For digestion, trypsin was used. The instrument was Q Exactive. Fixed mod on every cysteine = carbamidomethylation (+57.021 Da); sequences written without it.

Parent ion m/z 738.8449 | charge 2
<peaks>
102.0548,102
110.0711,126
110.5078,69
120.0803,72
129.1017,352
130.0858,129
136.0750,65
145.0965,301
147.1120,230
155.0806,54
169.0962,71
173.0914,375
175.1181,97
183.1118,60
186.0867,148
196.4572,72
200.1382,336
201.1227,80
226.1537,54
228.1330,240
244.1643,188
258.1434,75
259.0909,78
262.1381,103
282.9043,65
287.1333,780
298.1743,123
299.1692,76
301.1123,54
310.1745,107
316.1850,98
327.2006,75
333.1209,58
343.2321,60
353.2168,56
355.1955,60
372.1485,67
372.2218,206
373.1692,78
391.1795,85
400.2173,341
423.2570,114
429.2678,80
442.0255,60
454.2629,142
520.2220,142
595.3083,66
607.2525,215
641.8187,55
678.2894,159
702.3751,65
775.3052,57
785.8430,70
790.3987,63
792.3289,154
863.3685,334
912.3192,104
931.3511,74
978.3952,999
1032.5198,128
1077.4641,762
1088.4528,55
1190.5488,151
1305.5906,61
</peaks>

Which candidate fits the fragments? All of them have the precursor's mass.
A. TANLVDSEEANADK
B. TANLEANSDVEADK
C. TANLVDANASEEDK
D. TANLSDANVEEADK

Answer: C (TANLVDANASEEDK). Matched b and y ions stand at 9 for A, 7 for B, 14 for C and 7 for D.

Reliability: very strong, 99%
Peaks accounted for:
102.0548	imm. E
129.1017	y1-H2O
130.0858	y1-NH3
145.0965	a2
147.1120	y1
155.0806	b2-H2O
173.0914	b2
186.0867	int(AN)
200.1382	int(NL-CO)
228.1330	int(NL)
259.0909	int(EE)
262.1381	y2
287.1333	b3
299.1692	int(ANL)
301.1123	int(DAN)
327.2006	int(NLV)
372.1485	int(DANA)
372.2218	a4
373.1692	y3-H2O
391.1795	y3
400.2173	b4
520.2220	y4
607.2525	y5
678.2894	y6
775.3052	y7-NH3
792.3289	y7
863.3685	y8
978.3952	y9
1077.4641	y10
1190.5488	y11